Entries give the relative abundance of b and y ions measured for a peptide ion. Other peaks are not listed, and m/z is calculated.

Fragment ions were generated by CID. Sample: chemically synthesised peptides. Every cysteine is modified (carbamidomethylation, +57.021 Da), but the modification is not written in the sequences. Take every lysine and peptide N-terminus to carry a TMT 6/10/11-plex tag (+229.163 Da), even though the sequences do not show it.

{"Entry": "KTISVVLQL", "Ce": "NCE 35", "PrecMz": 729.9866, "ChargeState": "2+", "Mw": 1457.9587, "peak_list": [[260.16,20,"y2"],[373.24,20,"y3"],[444.80,90,"b4++"],[494.33,300,"b5++"],[543.87,599,"b6++"],[571.38,20,"y5"],[587.43,30,"b1"],[600.41,829,"b7++"],[664.44,999,"b8++"],[688.48,10,"b2"],[801.56,40,"b3"],[888.59,20,"b4"],[987.66,90,"b5"],[1086.73,170,"b6"],[1199.81,170,"b7"]]}

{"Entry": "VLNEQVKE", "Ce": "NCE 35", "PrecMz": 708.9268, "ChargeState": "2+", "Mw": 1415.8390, "peak_list": [[329.24,310,"b1"],[442.32,210,"b2"],[505.32,310,"y2"],[556.37,180,"b3"],[604.39,160,"y3"],[635.40,999,"b7++"],[685.41,280,"b4"],[732.45,210,"y4"],[813.47,210,"b5"],[861.49,160,"y5"],[912.54,210,"b6"],[975.53,380,"y6"],[1088.61,559,"y7"]]}

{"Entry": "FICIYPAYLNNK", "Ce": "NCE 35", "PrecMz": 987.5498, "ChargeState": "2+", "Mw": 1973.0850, "peak_list": [[376.28,50,"y1"],[377.24,200,"b1"],[490.32,240,"y2"],[604.36,150,"y3"],[606.33,20,"y8++"],[650.35,410,"b3"],[717.45,130,"y4"],[763.44,450,"b4"],[880.51,130,"y5"],[926.50,759,"b5"],[951.55,70,"y6"],[1023.55,10,"b6"],[1048.60,999,"y7"],[1094.59,90,"b7"],[1211.66,559,"y8"],[1257.65,70,"b8"],[1324.75,120,"y9"],[1370.74,70,"b9"],[1484.78,310,"y10"],[1597.86,130,"y11"],[1598.82,160,"b11"]]}

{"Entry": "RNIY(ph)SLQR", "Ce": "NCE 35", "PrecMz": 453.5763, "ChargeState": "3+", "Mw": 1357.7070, "peak_list": [[175.12,480,"y1"],[193.64,310,"b1++"],[208.63,20,"y3++"],[250.66,859,"b2++"],[252.15,40,"y4++"],[303.18,869,"y2"],[307.20,420,"b3++"],[386.27,160,"b1"],[416.26,190,"y3"],[428.72,599,"b4++"],[430.21,160,"y6++"],[472.23,589,"b5++"],[487.23,30,"y7++"],[500.31,50,"b2"],[503.29,729,"y4"],[528.78,599,"b6++"],[592.80,999,"b7++"],[746.32,500,"y5"],[856.43,10,"b4"],[859.41,200,"y6"],[943.46,40,"b5"],[973.45,60,"y7"],[1056.54,90,"b6"]]}

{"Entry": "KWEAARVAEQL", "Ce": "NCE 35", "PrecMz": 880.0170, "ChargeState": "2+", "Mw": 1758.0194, "peak_list": [[522.82,41,"b5++"],[559.31,61,"y5"],[586.81,51,"y10++"],[587.43,265,"b1"],[600.87,163,"b6++"],[650.40,61,"b7++"],[685.92,122,"b8++"],[715.41,51,"y6"],[750.44,999,"b9++"],[773.51,102,"b2"],[786.45,61,"y7"],[814.47,449,"b10++"],[857.48,387,"y8"],[902.55,265,"b3"],[973.59,61,"b4"],[986.53,82,"y9"],[1044.62,61,"b5"],[1172.61,316,"y10"],[1200.73,20,"b6"],[1370.83,20,"b8"],[1499.87,31,"b9"]]}

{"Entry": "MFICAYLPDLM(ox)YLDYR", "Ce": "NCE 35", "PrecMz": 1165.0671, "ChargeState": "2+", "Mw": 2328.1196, "peak_list": [[338.18,200,"y2"],[361.21,80,"b1"],[453.21,20,"y3"],[508.28,270,"b2"],[566.29,20,"y4"],[621.36,280,"b3"],[729.36,50,"y5"],[781.39,250,"b4"],[852.43,400,"b5"],[876.39,20,"y6"],[989.48,390,"y7"],[1015.49,889,"b6"],[1104.50,20,"y8"],[1128.58,999,"b7"],[1201.56,529,"y9"],[1314.64,180,"y10"],[1340.66,549,"b9"],[1453.74,70,"b10"],[1477.70,130,"y11"],[1548.74,90,"y12"],[1600.78,20,"b11"],[1708.77,130,"y13"],[1763.84,10,"b12"],[1821.85,50,"y14"],[1876.92,20,"b13"],[1968.92,50,"y15"],[1991.95,190,"b14"]]}

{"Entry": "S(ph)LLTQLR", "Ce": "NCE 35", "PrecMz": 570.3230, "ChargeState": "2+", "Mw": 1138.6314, "peak_list": [[175.12,220,"y1"],[288.20,160,"y2"],[372.24,60,"y6++"],[397.17,430,"b1"],[416.26,360,"y3"],[510.25,70,"b2"],[517.31,949,"y4"],[623.34,669,"b3"],[630.39,370,"y5"],[724.38,10,"b4"],[743.48,999,"y6"],[852.44,100,"b5"],[965.53,230,"b6"]]}

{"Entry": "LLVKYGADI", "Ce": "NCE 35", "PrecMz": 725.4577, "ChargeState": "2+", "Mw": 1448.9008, "peak_list": [[343.25,90,"b1"],[456.34,180,"b2"],[456.84,50,"b4++"],[538.25,130,"y5"],[555.41,70,"b3"],[566.88,150,"b6++"],[602.40,210,"b7++"],[659.91,999,"b8++"],[895.51,100,"y6"],[912.66,30,"b4"],[994.58,90,"y7"],[1107.66,110,"y8"]]}